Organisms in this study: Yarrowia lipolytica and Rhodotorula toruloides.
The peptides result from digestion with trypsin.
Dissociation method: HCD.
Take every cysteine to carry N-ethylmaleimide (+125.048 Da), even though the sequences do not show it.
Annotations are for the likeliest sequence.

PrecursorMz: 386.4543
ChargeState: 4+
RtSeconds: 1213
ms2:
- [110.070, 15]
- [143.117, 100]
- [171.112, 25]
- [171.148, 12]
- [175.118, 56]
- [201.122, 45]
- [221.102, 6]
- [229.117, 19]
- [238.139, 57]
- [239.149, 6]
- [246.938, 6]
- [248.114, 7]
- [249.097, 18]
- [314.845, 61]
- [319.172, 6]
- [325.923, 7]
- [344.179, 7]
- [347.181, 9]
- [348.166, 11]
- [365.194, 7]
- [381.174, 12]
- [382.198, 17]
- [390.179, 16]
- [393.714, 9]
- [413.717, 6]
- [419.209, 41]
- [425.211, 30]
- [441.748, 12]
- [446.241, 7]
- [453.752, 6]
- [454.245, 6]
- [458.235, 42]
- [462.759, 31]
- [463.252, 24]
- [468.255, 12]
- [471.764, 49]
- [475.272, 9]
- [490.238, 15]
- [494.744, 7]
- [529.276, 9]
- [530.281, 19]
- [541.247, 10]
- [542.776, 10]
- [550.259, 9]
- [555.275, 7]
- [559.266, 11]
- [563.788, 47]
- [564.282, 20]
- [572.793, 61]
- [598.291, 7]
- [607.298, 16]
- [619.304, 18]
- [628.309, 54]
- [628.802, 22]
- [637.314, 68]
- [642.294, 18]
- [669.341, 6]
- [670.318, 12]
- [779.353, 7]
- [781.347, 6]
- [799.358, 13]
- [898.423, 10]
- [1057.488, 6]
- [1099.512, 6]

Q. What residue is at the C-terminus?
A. Arginine, written R.

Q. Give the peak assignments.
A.
m/z 143.117: a(2)
m/z 171.112: b(2)
m/z 175.118: y(1)
m/z 201.122: internal VE-CO
m/z 229.117: internal VE
m/z 238.139: y(4)++
m/z 314.845: y(8)+++
m/z 344.179: y(6)++
m/z 382.198: y(10)+++
m/z 413.717: y(7)-NH3++
m/z 425.211: y(11)+++
m/z 458.235: y(12)+++
m/z 462.759: y(8)-H2O++
m/z 463.252: y(8)-NH3++
m/z 468.255: internal DVRP
m/z 471.764: y(8)++
m/z 475.272: y(4)
m/z 529.276: y(9)++
m/z 563.788: y(10)-H2O++
m/z 564.282: y(10)-NH3++
m/z 572.793: y(10)++
m/z 628.309: y(11)-H2O++
m/z 628.802: y(11)-NH3++
m/z 637.314: y(11)++
m/z 669.341: y(6)-H2O
m/z 670.318: y(6)-NH3

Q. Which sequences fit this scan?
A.
  AVVESDVRPDGSRR (firm, 99%)
Looks chimeric with: QHVVVSLHTHNDR/4 at m/z 386.20, with b(3) 365.194, y(4) 541.247, y(5) 642.294, y(6) 779.353